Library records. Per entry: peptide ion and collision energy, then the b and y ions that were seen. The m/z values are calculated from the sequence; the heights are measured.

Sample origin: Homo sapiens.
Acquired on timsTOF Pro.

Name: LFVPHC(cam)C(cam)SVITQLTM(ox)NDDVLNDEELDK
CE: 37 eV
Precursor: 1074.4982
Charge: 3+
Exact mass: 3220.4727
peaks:
833.859 999 y14^2;
828.915 870 b14^2;
1074.482 870 b18^2;
1074.531 834 y9;
360.228 783 b3;
862.379 661 y7;
633.309 496 y5;
954.431 496 y16^2;
504.266 309 y4

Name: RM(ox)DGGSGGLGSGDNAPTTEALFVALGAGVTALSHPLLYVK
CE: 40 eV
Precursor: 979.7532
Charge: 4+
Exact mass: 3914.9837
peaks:
367.648 999 b8^2;
674.781 782 b15^2;
855.501 554 y17^2;
904.394 541 b10;
734.930 487 y14^2;
424.190 466 b9^2;
639.262 445 b14^2;
773.831 425 b17^2;
905.035 400 y18^2;
888.876 391 b19^2;
924.395 366 b20^2;
476.192 350 b4;
1104.005 320 b23^2;
763.440 296 y15^2;
978.569 296 y19^2;
620.246 258 b6;
956.556 258 y8;
732.465 208 y6;
1070.630 191 y21^2;
734.289 142 b8;
847.373 133 b9;
1069.641 83 y9;
991.426 37 b11;
1348.555 37 b15

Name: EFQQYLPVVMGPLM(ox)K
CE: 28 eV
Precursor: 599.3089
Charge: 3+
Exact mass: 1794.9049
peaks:
692.347 999 y6;
504.285 992 y4;
277.118 949 b2;
987.537 942 y9;
405.177 920 b3;
561.307 899 y5;
809.383 771 b6;
791.415 742 y7;
533.235 706 b4;
696.299 678 b5;
294.148 628 y2;
494.272 592 y9^2;
1104.572 557 b9;
890.484 421 y8;
1005.504 364 b8;
906.436 300 b7

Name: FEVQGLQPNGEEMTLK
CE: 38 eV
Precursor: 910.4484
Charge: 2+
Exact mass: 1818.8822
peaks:
674.351 999 b6;
802.409 930 b7;
504.245 856 b4;
561.267 718 b5;
1018.487 584 y9;
376.187 494 b3;
361.245 489 y3;
807.392 420 y7;
1316.651 266 y12;
277.118 207 b2;
621.328 165 y5;
1146.546 101 y10

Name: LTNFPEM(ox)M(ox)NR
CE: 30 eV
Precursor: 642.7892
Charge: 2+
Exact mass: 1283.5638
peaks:
476.250 999 b4;
849.381 826 b7;
809.328 802 y6;
1070.439 732 y8;
436.197 716 y3;
712.275 684 y5;
583.233 464 y4

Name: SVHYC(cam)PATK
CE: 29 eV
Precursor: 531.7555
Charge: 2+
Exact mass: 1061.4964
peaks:
739.344 999 y6;
324.167 693 b3;
876.403 552 y7;
576.281 534 y5;
416.250 444 y4;
248.160 429 y2;
916.398 270 b8;
744.313 261 b6;
647.261 252 b5;
487.230 240 b4;
975.472 231 y8;
319.198 210 y3;
815.350 207 b7

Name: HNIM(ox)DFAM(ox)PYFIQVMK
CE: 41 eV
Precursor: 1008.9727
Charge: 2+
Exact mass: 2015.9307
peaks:
1172.584 999 y9;
627.255 872 b5;
992.396 601 b8;
365.193 567 b3;
512.229 517 b4;
845.361 381 b7;
1252.513 372 b10

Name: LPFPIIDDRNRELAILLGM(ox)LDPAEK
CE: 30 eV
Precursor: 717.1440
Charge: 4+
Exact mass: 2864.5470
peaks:
825.952 999 b14^2;
939.036 883 b16^2;
534.298 869 b9^2;
559.272 759 y5;
444.245 609 y4;
876.413 500 y8;
672.356 390 y6

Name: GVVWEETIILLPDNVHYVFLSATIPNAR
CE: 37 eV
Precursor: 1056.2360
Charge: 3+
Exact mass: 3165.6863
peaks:
957.497 999 y17^2;
1014.039 711 y18^2;
457.252 664 y4;
914.462 617 b8;
1127.123 603 y20^2;
801.378 597 b7;
671.383 557 y6;
1234.189 510 y22^2;
1027.546 503 b9;
744.902 463 y13^2;
1070.581 456 y19^2;
1183.665 429 y21^2;
1188.674 429 y11;
829.453 422 y8;
1253.714 382 b11;
571.287 375 b5;
1140.630 342 b10;
570.336 74 y5

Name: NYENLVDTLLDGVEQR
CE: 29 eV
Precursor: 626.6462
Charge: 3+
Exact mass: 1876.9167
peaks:
408.714 999 y7^2;
1030.553 867 y9;
733.352 853 b6;
588.310 736 y5;
1290.621 700 b11;
703.337 666 y6;
929.505 659 y8;
816.421 638 y7;
432.220 590 y3;
848.378 569 b7;
521.199 451 b4;
531.289 389 y4;
634.283 368 b5;
949.426 305 b8

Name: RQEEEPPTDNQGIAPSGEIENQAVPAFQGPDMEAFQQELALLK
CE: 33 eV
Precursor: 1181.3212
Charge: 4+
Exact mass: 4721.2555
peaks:
747.845 999 b13^2;
580.837 990 y10^2;
444.318 982 y4;
557.402 783 y5;
373.281 774 y3;
942.562 744 y8;
645.359 658 y11^2;
1067.038 614 y19^2;
875.406 566 b16^2;
1089.630 558 y9;
982.993 532 y17^2;
831.890 510 b15^2;
845.429 510 y15^2;
814.503 506 y7;
407.755 501 y7^2;
1246.070 501 b23^2;
968.438 493 b18^2;
471.785 471 y8^2;
1024.980 471 b19^2;
909.459 467 y16^2;
1295.604 394 b24^2;
1146.522 389 b21^2;
816.919 385 y14^2;
1089.501 298 b20^2;
672.295 290 b5;
1116.572 290 y20^2;
1565.719 281 b14;
691.303 272 b12^2;
414.210 264 b3;
1324.576 260 b11;
545.319 255 y9^2;
260.197 246 y2;
1160.667 242 y10;
1689.852 229 y15;
1453.184 212 b27^2;
783.363 186 b14^2;
686.445 164 y6;
1379.649 164 b26^2;
1082.475 156 b9;
1210.552 121 b22^2;
1289.710 112 y11;
1517.213 52 b28^2

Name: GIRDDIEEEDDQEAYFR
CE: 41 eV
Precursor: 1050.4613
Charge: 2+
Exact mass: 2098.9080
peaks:
1043.443 999 y8;
1172.485 713 y9;
556.288 547 y4;
799.394 541 b7;
557.268 522 b5;
813.389 503 y6;
928.437 229 b8

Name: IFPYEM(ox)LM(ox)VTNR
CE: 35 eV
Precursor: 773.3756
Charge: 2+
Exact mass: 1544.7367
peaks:
390.210 999 y3;
261.160 881 b2;
749.397 676 y6;
797.354 521 b6;
1285.592 492 y10;
1371.632 426 b11;
1025.475 382 y8;
636.313 235 y5